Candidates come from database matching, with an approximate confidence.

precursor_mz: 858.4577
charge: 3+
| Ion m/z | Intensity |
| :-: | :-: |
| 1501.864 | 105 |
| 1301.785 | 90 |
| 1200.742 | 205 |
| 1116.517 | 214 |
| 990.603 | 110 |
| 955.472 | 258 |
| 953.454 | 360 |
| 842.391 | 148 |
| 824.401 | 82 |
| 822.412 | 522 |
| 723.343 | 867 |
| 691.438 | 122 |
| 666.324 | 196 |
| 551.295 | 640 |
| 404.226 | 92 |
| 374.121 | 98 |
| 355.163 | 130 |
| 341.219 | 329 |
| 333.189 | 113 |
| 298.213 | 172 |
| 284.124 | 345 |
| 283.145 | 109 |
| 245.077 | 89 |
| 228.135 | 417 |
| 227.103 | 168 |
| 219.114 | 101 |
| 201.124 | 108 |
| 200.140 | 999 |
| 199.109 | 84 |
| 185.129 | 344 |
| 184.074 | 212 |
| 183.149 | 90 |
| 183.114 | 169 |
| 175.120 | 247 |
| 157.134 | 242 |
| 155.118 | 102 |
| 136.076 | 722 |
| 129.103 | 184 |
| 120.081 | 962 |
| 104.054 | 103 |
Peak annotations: 129.103: y1-H2O, 200.140: a2, 228.135: b2, 298.213: internal LLA, 341.219: b3, 374.121: internal DEE, 691.438: y6, 990.603: y8, 1200.742: y10, 1301.785: y11, 1501.864: y13
Peptide call: NLLADEESTVAETPIWLTLTTKK (confidence 0.90)
PTMs: none
Elemental formula: C115H189N27O39
Precursor error: -4.8 ppm
Matched intensity: 27%
Organism: Neurospora crassa

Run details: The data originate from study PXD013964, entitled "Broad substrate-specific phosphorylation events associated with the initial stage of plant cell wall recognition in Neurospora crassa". Species: Neurospora crassa. Recorded for this sample: strain: FGSC 2489; genotype: wild type; medium: Vogel's salts, pre-grown on 2% sucrose; treatment: D-xylose; dose: 2 mM; time: 2 minute. The digest was prepared with trypsin. The experiment used Q Exactive as its mass spectrometer.